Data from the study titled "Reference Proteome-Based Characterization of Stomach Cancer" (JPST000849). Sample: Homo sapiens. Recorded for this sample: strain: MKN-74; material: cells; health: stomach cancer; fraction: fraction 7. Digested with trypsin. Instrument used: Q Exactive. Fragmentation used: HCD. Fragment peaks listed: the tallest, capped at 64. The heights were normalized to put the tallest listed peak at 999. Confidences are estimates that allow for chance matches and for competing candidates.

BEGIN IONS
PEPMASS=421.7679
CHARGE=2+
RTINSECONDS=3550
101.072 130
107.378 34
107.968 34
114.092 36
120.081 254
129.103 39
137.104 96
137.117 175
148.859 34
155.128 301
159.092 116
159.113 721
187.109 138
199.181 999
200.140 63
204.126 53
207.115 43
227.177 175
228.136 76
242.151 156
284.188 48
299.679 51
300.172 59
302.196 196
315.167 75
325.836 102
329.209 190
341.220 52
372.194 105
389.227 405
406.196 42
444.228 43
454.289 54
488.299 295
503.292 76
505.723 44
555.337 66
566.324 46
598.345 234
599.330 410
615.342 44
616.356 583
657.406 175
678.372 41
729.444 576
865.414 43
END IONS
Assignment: ILQVSFK[Label:13C(6)15N(2)] 0.99
PTMs: a heavy SILAC label on K7
Elemental formula: C34[13C]6H67N7[15N]2O10
Monoisotopic mass: 841.5153 Da
Share of listed intensity explained: 80%
Cleavages seen: 6 of 6
Taxon: Homo sapiens
Neutral mass: 841.521 Da
Order taken from the database: none
Peak labels: y1 at 155.128, y2 at 302.196, y3 at 389.227, y4 at 488.299, y5 at 616.356, y6 at 729.444, b2 at 227.177, y1-H2O at 137.117, y2-H2O at 284.188, y5-H2O at 598.345, y5-NH3 at 599.330, y5-H2O²⁺ at 299.679, y5-NH3²⁺ at 300.172, a2 at 199.181, internal-VS-CO at 159.113, internal-VS at 187.109, internal-QV-CO at 200.140, internal-QV at 228.136, internal-LQ at 242.151, internal-QVS at 315.167, internal-LQV at 341.220, immonium Q at 101.072, immonium F at 120.081